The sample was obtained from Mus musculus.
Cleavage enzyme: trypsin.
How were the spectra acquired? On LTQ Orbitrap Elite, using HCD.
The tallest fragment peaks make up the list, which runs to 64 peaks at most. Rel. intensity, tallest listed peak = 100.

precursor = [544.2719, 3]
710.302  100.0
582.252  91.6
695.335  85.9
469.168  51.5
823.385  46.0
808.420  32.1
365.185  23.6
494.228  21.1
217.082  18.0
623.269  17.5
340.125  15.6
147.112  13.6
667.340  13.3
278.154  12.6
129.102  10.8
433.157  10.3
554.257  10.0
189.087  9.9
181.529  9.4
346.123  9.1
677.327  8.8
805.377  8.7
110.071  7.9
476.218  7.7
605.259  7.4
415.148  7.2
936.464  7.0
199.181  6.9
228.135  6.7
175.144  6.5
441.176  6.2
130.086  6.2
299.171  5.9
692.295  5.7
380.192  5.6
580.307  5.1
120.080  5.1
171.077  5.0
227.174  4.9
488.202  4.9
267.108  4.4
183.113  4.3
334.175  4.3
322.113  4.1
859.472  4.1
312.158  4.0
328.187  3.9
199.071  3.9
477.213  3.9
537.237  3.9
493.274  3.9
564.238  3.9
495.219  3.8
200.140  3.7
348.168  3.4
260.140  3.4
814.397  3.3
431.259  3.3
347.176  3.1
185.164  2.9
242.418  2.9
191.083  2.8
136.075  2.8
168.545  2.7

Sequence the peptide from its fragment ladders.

In neutral form, the 3+ precursor at m/z 544.2719 has a mass of 1629.794 Da.

y ladder (C-terminus first), start = water + proton (19.018):
y1 147.112: +128.094 = K
y2 278.154: +131.042 = M
y3 365.185: +87.031 = S
y4 494.228: +129.043 = E
y5 623.269: +129.041 = E
y6 710.302: +87.033 = S
y7 823.385: +113.083 = L/I
y8 936.464: +113.079 = L/I
Remainder from the last y ion to MH+: 694.34 = residues not identified by this step

The b ions, taken from the N-terminus, build up from a proton (1.007):
b(n) 340.125: +339.118 = residues not identified by this step
b(n) 469.168: +129.043 = E
b(n) 582.252: +113.084 = L/I
b(n) 695.335: +113.083 = L/I
b(n) 808.420: +113.085 = L/I

From these steps alone: [gap 339.118]ELLLLSEESMK. Mass does not tell L from I, so L stands for either.

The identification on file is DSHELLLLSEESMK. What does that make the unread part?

Gap 339.118 -> DSH (339.118)
Whole peptide: calculated 1629.792 Da, measured 1629.794.

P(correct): 99%
Labelled peaks:
110.071: imm(H)
129.102: y1-H2O+
130.086: y1-NH3+
147.112: y1+
189.087: internal SE-CO
199.071: internal SE-H2O
199.181: internal LL-CO
217.082: internal SE
227.174: internal LL
260.140: y2-H2O+
267.108: internal HE
278.154: y2+
322.113: b3-H2O+
340.125: b3+
346.123: internal SEE
347.176: y3-H2O+
348.168: b6++
365.185: y3+
380.192: internal HEL
433.157: internal SEES
441.176: a4+
469.168: b4+
476.218: y4-H2O+
493.274: internal HELL
494.228: y4+
554.257: a5+
564.238: b5-H2O+
582.252: b5+
605.259: y5-H2O+
623.269: y5+
667.340: a6+
677.327: b12++
692.295: y6-H2O+
695.335: b6+
710.302: y6+
805.377: y7-H2O+
808.420: b7+
823.385: y7+
936.464: y8+